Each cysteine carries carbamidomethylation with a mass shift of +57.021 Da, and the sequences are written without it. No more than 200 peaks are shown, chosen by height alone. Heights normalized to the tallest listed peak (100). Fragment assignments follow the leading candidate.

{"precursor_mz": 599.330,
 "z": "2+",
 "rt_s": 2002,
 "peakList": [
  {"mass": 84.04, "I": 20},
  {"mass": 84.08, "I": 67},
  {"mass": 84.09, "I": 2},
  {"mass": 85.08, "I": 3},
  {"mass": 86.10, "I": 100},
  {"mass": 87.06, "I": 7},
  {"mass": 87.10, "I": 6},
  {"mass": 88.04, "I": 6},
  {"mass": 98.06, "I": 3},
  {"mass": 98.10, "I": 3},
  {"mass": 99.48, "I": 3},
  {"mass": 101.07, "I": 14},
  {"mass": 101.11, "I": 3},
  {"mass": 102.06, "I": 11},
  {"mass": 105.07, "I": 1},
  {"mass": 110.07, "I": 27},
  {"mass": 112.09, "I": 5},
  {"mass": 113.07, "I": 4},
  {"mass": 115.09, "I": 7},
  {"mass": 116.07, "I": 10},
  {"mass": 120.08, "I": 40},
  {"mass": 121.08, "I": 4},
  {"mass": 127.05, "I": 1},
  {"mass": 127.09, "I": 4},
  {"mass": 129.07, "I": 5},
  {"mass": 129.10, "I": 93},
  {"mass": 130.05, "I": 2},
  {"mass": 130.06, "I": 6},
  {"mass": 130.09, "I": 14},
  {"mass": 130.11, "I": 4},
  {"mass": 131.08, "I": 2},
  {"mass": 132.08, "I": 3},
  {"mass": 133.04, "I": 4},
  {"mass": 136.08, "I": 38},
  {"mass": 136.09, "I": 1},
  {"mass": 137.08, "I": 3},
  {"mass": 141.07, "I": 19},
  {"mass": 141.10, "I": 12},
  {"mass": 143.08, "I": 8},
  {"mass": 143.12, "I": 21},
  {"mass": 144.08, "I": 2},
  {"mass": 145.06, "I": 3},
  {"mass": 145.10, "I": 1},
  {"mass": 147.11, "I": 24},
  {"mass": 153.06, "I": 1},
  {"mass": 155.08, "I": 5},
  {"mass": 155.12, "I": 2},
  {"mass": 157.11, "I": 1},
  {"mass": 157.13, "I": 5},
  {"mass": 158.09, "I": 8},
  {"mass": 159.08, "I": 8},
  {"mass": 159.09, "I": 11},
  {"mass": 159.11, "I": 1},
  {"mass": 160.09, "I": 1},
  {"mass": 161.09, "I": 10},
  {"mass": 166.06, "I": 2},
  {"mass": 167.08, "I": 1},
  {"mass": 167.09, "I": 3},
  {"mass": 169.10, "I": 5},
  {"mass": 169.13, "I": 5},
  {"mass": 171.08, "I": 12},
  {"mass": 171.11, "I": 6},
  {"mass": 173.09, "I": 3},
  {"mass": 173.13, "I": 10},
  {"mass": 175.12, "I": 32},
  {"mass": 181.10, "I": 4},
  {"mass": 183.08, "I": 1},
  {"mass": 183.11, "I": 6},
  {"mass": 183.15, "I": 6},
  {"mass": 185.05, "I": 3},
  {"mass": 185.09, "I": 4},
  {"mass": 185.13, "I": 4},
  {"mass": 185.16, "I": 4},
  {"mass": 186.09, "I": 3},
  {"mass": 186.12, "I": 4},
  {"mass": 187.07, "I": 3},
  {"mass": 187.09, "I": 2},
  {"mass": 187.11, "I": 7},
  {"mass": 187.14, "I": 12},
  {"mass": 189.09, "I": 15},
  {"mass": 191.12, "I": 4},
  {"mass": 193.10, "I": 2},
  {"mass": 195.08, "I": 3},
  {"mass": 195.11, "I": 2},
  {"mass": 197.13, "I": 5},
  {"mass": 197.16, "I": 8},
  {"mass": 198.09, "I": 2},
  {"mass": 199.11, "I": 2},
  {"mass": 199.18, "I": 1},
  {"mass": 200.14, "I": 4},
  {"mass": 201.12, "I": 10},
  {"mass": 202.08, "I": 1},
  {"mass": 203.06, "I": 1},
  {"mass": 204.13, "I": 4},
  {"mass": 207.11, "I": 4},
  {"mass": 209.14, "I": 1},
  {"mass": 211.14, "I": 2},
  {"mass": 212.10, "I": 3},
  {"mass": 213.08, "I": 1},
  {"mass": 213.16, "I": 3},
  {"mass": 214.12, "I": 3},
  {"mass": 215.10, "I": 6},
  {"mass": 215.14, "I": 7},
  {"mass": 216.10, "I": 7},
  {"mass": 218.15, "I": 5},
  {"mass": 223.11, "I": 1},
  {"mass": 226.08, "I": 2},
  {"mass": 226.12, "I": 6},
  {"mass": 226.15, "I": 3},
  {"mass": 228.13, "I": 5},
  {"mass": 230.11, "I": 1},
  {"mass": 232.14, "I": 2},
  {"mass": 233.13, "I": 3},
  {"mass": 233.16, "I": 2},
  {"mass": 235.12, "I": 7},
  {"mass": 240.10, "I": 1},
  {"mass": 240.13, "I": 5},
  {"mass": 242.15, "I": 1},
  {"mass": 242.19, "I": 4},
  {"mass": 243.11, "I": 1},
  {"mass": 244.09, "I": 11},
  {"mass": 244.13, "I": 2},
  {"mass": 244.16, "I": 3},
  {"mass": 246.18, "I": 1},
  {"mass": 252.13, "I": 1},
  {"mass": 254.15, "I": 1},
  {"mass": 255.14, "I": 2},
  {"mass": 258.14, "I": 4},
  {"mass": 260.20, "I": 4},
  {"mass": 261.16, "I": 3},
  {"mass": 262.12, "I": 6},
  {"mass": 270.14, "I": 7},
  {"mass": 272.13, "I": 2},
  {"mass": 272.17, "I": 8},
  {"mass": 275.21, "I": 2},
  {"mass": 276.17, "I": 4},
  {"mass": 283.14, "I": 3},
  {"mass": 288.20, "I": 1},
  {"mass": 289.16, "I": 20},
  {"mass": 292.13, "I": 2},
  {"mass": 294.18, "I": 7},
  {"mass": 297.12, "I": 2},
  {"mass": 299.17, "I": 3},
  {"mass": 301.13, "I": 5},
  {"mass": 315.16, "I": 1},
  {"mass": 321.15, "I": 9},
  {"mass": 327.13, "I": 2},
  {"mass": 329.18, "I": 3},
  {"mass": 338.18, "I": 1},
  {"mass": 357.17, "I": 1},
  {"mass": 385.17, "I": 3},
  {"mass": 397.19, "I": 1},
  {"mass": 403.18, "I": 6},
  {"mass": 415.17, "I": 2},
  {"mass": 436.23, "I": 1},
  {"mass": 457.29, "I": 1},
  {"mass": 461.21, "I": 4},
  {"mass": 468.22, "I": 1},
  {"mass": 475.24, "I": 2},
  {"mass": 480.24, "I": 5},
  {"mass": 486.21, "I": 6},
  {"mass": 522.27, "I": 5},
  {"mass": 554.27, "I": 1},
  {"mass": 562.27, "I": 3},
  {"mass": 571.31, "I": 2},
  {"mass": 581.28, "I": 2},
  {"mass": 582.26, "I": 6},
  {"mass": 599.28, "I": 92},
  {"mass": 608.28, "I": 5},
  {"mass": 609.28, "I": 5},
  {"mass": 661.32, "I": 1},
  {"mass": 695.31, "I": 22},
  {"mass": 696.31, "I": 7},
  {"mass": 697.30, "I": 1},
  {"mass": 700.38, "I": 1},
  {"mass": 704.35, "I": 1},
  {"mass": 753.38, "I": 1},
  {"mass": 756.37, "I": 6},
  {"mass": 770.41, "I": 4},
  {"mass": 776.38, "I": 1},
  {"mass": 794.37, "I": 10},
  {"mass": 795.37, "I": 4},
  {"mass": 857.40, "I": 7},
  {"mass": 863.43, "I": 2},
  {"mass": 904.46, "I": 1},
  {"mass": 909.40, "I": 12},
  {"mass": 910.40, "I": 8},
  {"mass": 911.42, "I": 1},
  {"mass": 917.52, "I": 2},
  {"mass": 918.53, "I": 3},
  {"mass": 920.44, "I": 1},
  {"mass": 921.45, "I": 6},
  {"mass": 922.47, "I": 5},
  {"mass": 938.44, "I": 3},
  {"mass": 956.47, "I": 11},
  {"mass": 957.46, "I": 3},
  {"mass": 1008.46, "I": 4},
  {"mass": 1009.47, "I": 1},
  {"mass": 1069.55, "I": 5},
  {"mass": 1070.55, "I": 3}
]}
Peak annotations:
  86.10 imm(L/I)
  129.10 y1-H2O
  84.08 imm(K-NH3)
  120.08 imm(F)
  147.11 y1
  84.04 imm(E-H2O)
  130.09 y1-NH3
  956.47 y8
  102.06 imm(E)
  857.40 y7
  294.18 y2
  87.10 imm(L/I) 13C
  609.28 y5
  480.24 y4
  1069.55 y9
  242.19 b2
  276.17 y2-H2O
  121.08 imm(F) 13C
  101.11 a1
  1070.55 y9 13C
  85.08 imm(K-NH3) 13C
Putative IDs: {"KIVTFEGEFK": "99%"}
Mods: none | Formula: C57H88N12O16 | Monoisotopic mass: 1196.6441 Da | Matched intensity: 32% | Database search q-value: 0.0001 | From protein: Acetyl-coa carboxylase (ACC1, B7G7S4) | Stretches of unproven order: T4-F5, G7-E8
Likely interfering peptide: STVDVSFGDNR/2 at m/z 598.78, with y1 175.12, b2 189.09, y2 289.16, b4 403.18, y4 461.21, y5 608.28, y6 695.31, y7 794.37, y8 909.40, y9 1008.46

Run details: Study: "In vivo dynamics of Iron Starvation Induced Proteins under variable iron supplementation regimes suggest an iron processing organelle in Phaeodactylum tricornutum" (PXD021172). Sample species: Phaeodactylum tricornutum. Experimental condition: material: cells. Proteolysis: trypsin. MS used: Q Exactive Plus.